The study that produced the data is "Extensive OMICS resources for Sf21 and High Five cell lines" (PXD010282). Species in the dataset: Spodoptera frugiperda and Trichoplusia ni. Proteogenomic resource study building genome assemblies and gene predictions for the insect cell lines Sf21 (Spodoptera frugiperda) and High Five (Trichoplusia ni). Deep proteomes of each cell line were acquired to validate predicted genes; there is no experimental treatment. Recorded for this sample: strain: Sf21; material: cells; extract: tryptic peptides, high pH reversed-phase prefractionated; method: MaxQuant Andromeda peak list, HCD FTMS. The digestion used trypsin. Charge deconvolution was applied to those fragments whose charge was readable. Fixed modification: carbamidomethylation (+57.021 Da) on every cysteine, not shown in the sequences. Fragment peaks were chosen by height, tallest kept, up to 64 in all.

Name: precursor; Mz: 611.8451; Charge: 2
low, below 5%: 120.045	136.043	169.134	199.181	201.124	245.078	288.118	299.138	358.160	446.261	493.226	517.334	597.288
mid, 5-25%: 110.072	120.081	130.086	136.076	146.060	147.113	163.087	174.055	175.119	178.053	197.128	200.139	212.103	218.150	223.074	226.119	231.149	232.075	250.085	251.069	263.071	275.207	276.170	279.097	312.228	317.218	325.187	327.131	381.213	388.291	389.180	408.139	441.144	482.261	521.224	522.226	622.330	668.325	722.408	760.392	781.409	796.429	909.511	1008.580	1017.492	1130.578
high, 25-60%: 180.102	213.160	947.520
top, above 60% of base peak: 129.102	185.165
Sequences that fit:
1. KFPQYLEGIK 99%
Modifications: none | Elemental formula: C59H91N13O15 | Explained intensity: 27% | Cleavages seen: 5 of 9 | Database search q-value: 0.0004 | Measured neutral mass: 1221.676 Da | Order not shown by the fragments: K1-F2, P3-Q4, Y5-L6, G8-I9
Annotated peaks: 120.081 is F immonium, 129.102 is y_1-H2O, 130.086 is y_1-NH3, 136.076 is Y immonium, 147.113 is y_1, 276.170 is b_2, 317.218 is y_3, 446.261 is y_4, 722.408 is y_6, 947.520 is y_8